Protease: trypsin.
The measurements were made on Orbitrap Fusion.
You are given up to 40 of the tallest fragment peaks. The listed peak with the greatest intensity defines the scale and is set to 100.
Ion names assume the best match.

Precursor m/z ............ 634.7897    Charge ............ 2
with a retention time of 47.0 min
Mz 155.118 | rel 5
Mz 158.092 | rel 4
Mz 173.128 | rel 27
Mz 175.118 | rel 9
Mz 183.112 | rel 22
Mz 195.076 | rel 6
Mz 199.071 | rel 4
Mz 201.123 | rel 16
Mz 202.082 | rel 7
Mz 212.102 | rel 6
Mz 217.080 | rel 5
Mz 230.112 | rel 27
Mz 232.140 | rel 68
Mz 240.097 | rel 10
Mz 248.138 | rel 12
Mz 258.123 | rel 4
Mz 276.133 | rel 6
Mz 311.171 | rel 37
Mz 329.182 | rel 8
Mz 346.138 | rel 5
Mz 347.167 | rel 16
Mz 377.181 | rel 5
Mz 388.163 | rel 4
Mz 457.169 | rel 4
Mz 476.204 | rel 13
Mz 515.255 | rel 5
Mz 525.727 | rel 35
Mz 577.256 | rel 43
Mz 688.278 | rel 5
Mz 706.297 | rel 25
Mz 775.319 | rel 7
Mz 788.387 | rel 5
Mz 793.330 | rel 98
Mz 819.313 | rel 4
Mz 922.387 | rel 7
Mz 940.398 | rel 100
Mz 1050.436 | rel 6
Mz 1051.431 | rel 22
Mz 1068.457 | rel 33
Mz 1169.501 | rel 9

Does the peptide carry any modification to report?
None to report.

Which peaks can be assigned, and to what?
158.092,y_1-NH3
173.128,a_2
175.118,y_1
183.112,b_2-H2O
199.071,int(SE-H2O)
201.123,b_2
212.102,int(TQ-H2O)
217.080,int(SE)
230.112,int(TQ)
232.140,y_2
248.138,int(QF-CO)
276.133,int(QF)
311.171,b_3-H2O
329.182,b_3
347.167,y_3
377.181,int(TQF)
388.163,y_7-H2O(2+)
476.204,y_4
525.727,y_9-H2O(2+)
577.256,y_5
706.297,y_6
775.319,y_7-H2O
793.330,y_7
922.387,y_8-H2O
940.398,y_8
1050.436,y_9-H2O
1051.431,y_9-NH3
1068.457,y_9
1169.501,y_10

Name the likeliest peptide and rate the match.
#1 VTQFSETEDGR 99%

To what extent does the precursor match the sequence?
The computed m/z is 634.7913; the error is therefore -2.5 ppm.

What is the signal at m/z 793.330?
The ion observed at m/z 793.330 is y_7. It represents the last 7 residues (SETEDGR), charge 1+.

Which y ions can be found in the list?
y1, y2, y3, y4, y5, y6, y7, y8, y9 and y10.

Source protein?
ATP-dependent protease La domain protein (SPO3422, Q5LMZ0, Ruegeria pomeroyi), residues 75 to 85.